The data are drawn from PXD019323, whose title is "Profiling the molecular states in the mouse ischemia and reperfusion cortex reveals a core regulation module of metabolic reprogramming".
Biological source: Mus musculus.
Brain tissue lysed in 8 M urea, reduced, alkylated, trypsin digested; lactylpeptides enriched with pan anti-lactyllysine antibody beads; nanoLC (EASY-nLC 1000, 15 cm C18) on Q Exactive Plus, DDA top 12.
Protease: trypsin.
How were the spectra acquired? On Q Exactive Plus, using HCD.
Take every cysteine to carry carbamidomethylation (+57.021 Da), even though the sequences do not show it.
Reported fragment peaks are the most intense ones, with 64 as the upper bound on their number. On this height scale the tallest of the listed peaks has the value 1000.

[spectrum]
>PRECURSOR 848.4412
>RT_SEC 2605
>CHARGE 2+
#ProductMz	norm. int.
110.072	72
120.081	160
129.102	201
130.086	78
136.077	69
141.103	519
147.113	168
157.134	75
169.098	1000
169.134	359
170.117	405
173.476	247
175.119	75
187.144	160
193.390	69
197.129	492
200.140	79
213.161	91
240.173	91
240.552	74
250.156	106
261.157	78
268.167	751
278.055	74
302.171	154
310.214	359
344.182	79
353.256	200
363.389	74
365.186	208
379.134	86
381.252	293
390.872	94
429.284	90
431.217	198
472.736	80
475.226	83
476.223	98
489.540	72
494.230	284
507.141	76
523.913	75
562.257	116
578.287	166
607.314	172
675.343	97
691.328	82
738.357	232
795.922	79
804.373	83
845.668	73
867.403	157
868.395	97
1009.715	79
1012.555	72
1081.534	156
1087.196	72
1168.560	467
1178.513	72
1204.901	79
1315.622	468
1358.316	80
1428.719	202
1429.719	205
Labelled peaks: {"147.113": "y1", "365.186": "y3", "494.230": "y4", "607.314": "y5", "738.357": "y6", "867.403": "y7", "1081.534": "y8", "1168.560": "y9", "1315.622": "y10", "1428.719": "y11", "169.098": "b2", "268.167": "b3", "381.252": "b4", "129.102": "y1-H2O", "130.086": "y1-NH3", "476.223": "y4-H2O", "250.156": "b3-H2O", "141.103": "a2", "240.173": "a3", "353.256": "a4", "169.134": "internal PV-CO", "197.129": "internal PV", "213.161": "internal VL", "302.171": "internal SK(+86.04)", "310.214": "internal PVL", "344.182": "internal K(+86.04)E", "431.217": "internal SK(+86.04)E", "475.226": "internal K(+86.04)EM", "562.257": "internal SK(+86.04)EM", "578.287": "internal FSK(+86.04)E", "120.081": "imm(F)", "1429.719": "y11 isotope"}
Best hit: APVLFSK(+86.04)EMIESMK
Posterior probability: 90%
Close rivals: -
PTMs: hydroxyisobutyrylation on K7
Formula: C76H126N16O23S2
Calculated monoisotopic mass: 1694.8623 Da
Precursor mass error: +3.3 ppm
Matched intensity: 73%
Bond coverage: 11 of 13
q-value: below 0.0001
From protein: NAD(P) transhydrogenase, mitochondrial (Nnt, Q61941)
Residues: 325-338
Taxon: Mus musculus
Measured neutral mass: 1694.868 Da